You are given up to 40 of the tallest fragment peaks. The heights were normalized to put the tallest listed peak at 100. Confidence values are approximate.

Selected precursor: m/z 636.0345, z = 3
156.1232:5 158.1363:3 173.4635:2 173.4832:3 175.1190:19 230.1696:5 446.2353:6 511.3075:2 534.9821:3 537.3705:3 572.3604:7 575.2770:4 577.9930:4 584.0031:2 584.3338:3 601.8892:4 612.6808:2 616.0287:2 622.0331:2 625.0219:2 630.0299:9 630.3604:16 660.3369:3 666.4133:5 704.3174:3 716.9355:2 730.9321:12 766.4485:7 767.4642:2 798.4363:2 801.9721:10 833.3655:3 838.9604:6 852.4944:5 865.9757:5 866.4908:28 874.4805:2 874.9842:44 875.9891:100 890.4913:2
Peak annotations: y1 +R (175.1190), y4 +AAE (446.2353), y5 +E (575.2770), y6 +E (704.3174), y7 +E (833.3655), y9²⁺ +K(tmt)E (660.3369), b3²⁺ +(tmt)-K(tmt)K(tmt)E (537.3705), b4²⁺ +E (601.8892), b5²⁺ +E (666.4133), b6²⁺ +E (730.9321), b7²⁺ +A (766.4485), b8²⁺ +A (801.9721), b9²⁺ +E (866.4908), p-H2O³⁺ (630.0299), p-NH3³⁺ (630.3604), intact tag (230.1696)
Call: (tmt)-K(tmt)K(tmt)EEEEAAER
Confidence in the match: 0.99
Mods: a TMT 6/10/11-plex tag on the N-terminus, a TMT 6/10/11-plex tag on K1 and a TMT 6/10/11-plex tag on K2; Theoretical neutral mass: 1905.0776 Da; Precursor mass error: +2.1 ppm; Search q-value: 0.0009; From protein: Uncharacterized protein (CHLRE_11g482001v5, A0A2K3D8S7); Position in protein: 159-168; Taxon: Chlamydomonas reinhardtii; Order taken from the database: K2-E3

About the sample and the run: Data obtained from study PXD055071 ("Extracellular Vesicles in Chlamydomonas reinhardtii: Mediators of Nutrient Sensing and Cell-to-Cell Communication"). In terms of species, the sample is from Chlamydomonas reinhardtii. The study examines extracellular vesicles released by the green microalga Chlamydomonas reinhardtii at different growth stages and under nitrogen depletion. EV proteomes were compared across logarithmic growth, nitrogen depletion and plateau (stationary) stage cultures, each in triplicate. Conditions of this sample: material: extracellular vesicles from culture medium. Digest: trypsin. Peptides were fragmented with HCD and the spectra were recorded on Orbitrap Fusion.